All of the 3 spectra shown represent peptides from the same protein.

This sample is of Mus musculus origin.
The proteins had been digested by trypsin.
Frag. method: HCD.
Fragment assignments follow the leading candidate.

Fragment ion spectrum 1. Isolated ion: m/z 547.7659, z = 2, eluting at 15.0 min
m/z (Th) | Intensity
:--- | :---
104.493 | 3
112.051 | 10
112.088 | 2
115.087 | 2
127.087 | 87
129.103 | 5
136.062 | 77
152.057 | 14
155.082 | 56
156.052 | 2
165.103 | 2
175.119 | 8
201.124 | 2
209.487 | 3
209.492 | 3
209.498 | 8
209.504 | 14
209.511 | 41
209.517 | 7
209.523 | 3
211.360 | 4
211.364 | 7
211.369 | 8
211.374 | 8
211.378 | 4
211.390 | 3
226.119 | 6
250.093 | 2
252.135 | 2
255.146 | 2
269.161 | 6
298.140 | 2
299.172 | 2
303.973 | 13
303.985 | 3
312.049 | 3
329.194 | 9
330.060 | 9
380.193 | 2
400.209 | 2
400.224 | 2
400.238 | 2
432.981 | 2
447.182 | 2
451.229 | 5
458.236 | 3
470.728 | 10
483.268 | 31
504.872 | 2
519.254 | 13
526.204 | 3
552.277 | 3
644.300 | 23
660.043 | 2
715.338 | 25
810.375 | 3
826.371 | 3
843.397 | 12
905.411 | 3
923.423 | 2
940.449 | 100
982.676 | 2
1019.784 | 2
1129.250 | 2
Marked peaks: 112.088 immonium R-NH3, 127.087 a(2), 155.082 b(2), 175.119 y(1), 226.119 internal PQ, 252.135 b(3), 255.146 y(2)-NH3, 329.194 y(3), 380.193 b(4), 451.229 b(5), 458.236 y(4), 470.728 y(9) 2+, 519.254 y(10) 2+, 644.300 y(6), 715.338 y(7), 826.371 y(8)-NH3, 843.397 y(8), 923.423 y(9)-NH3, 940.449 y(9)
Interpretation: GPPQAGEEGPR (high)

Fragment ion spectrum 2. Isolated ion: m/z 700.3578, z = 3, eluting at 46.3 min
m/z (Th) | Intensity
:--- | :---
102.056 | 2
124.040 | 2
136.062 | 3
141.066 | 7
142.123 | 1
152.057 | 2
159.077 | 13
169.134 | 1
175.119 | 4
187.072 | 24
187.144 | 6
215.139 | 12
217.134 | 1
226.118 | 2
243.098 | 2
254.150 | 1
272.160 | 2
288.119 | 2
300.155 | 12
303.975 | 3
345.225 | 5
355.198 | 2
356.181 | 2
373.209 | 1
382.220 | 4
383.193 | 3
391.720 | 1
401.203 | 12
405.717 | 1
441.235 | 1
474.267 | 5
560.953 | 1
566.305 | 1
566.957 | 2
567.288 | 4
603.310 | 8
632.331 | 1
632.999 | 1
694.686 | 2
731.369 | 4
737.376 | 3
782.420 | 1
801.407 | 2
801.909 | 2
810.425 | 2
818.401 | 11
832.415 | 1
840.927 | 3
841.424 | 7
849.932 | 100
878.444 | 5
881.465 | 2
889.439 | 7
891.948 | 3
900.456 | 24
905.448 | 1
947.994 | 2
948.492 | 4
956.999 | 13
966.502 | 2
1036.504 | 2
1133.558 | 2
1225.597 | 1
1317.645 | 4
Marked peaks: 102.056 immonium E, 159.077 a(2), 175.119 y(1), 187.072 b(2), 187.144 internal LT-CO, 215.139 internal LT, 226.118 internal PQ, 272.160 a(3), 300.155 b(3), 345.225 y(3), 373.209 a(4), 382.220 internal PQR, 383.193 b(4)-H2O, 401.203 b(4), 441.235 internal ELTP, 474.267 y(4), 566.305 internal PQRPS, 567.288 y(10) 2+, 603.310 y(5), 632.331 b(12)-H2O 2+, 694.686 prec-NH3 3+, 731.369 y(6), 737.376 y(13) 2+, 782.420 b(7), 801.407 y(14) 2+, 801.909 y(14) 2+ 13C, 818.401 y(7), 840.927 y(15)-H2O 2+, 841.424 y(15)-NH3 2+, 849.932 y(15) 2+, 889.439 y(8), 891.948 y(16)-NH3 2+, 900.456 y(16) 2+, 947.994 y(17)-H2O 2+, 948.492 b(9)-H2O, 956.999 y(17) 2+, 966.502 b(9), 1036.504 y(9), 1133.558 y(10), 1317.645 y(12)
Interpretation: GELTPQRPSPFASQEEGLR (high)

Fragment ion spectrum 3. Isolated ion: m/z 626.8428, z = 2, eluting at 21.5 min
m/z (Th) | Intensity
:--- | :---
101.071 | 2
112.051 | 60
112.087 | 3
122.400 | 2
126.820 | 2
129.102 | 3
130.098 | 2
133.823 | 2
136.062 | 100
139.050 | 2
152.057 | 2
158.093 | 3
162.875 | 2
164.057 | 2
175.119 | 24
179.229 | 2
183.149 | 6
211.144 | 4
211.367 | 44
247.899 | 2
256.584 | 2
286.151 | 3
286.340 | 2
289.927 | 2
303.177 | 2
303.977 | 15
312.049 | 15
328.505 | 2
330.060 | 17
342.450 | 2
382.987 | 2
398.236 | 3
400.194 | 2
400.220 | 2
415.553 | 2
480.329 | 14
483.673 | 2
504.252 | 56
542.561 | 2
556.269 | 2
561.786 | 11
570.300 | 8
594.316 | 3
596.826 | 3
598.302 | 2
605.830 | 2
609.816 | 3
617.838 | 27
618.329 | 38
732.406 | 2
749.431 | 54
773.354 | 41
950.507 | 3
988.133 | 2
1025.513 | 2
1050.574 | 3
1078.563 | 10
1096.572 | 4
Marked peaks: 101.071 immonium Q, 112.087 immonium R-NH3, 158.093 y(1)-NH3, 175.119 y(1), 183.149 a(2), 211.144 b(2), 286.151 y(2)-NH3, 303.177 y(2), 400.194 y(3)-NH3, 480.329 b(4), 504.252 y(4), 561.786 y(10)-NH3 2+, 570.300 y(10) 2+, 617.838 prec-H2O 2+, 618.329 prec-NH3 2+, 732.406 b(7)-NH3, 749.431 b(7), 773.354 y(7), 950.507 b(9), 1025.513 y(9)-NH3, 1050.574 a(10), 1078.563 b(10)
Interpretation: LPLRPGDSNQR (high)

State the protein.
non-specific serine/threonine protein kinase (Lmtk3, A0A3B2WCD2).

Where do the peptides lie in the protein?
GPPQAGEEGPR (1111-1121), LPLRPGDSNQR (1268-1278), GELTPQRPSPFASQEEGLR (1367-1385).

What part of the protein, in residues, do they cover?
41 of 1446 residues covered (3%).